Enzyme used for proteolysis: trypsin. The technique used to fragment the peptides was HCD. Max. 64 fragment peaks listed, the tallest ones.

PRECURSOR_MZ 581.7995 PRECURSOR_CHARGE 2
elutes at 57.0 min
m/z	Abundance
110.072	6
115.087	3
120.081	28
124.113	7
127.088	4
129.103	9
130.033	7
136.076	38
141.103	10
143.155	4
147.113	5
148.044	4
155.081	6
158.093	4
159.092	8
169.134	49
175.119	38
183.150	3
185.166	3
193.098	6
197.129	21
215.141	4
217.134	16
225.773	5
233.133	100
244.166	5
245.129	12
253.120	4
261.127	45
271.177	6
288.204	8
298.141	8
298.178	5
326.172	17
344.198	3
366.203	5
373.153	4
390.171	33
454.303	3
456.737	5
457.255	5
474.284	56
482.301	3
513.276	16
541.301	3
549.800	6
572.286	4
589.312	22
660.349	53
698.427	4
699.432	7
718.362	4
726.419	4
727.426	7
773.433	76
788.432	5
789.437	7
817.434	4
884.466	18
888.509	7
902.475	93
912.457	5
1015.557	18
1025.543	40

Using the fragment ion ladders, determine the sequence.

Precursor m/z 581.7995 at 2+ works out to 1161.584 Da neutral mass.

y ions: C-terminus first, starting mass water plus a proton (19.018):
y1 175.119: +156.101 = R
y2 288.204: +113.085 = L/I
y3 474.284: +186.080 = W
y4 589.312: +115.028 = D
y5 660.349: +71.037 = A
y6 773.433: +113.084 = L/I
y7 902.475: +129.042 = E
y8 1015.557: +113.082 = L/I
Subtract the last y ion from the whole peptide (MH+): 147.03 = M(+15.99)

b ladder, read from the N-terminal end, beginning with a proton (1.007):
b2 261.127: +260.120 = tentatively L/I + M(+15.99), or P + Y, order unknown
b3 390.171: +129.044 = E

The peptide in the match is M(ox)LELADWLR, at 1161.585 Da by calculation. The mass differences alone cannot distinguish L from I.

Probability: 99%
Fragment ions: y1-NH3 = 158.09, imm. W = 159.09, y1 = 175.12, b2-CH4SO = 197.13, a2 = 233.13, b2 = 261.13, y2-NH3 = 271.18, y2 = 288.20, b3-CH4SO = 326.17, int(ADW) = 373.15, b3 = 390.17, y3-NH3 = 457.26, y3 = 474.28, prec-CH4SO++ = 549.80, y4-NH3 = 572.29, y4 = 589.31, y5 = 660.35, y6 = 773.43, y7-H2O = 884.47, y7 = 902.48, y8 = 1015.56